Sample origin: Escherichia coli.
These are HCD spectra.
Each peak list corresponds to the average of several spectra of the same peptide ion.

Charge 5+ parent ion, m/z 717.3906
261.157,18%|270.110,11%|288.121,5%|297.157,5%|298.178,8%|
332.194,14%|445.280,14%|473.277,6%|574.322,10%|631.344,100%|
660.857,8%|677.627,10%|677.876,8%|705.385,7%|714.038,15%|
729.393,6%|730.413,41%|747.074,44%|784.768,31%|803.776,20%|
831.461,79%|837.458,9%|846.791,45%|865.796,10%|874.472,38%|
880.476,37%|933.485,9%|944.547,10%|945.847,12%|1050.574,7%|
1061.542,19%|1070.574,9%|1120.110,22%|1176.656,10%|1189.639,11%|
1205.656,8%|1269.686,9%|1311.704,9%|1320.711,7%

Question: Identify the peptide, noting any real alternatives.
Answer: KGSSLQQGFQKPAQAVNRDVVIGETITVGELANK, probability 0.99

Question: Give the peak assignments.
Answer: 631.344 (y(6)), 831.461 (y(8)), 846.791 (b(24)^3), 747.074 (b(21)^3), 730.413 (y(7)), 880.476 (b(25)^3), 784.768 (b(22)^3), 1120.110 (b(21)^2), 803.776 (b(23)^3), 1061.542 (b(10)), 261.157 (y(2)), 332.194 (y(3)), 445.280 (y(4)), 270.110 (int GET-18), 1189.639 (b(11)), 1176.656 (b(22)^2), 574.322 (y(5)), 944.547 (y(9)), 1269.686 (b(24)^2), 1311.704 (b(25)-17^2), 933.485 (b(9)), 1070.574 (b(20)^2), 729.393 (b(7)), 473.277 (b(5)), 288.121 (int GET), 297.157 (int PAQ)

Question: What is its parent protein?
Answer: Translation initiation factor IF-2 (infB, P0A705), residues 291 to 324.

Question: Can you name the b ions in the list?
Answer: b5, b7, b9, b10, b11, b20, b21, b22, b23, b24 and b25.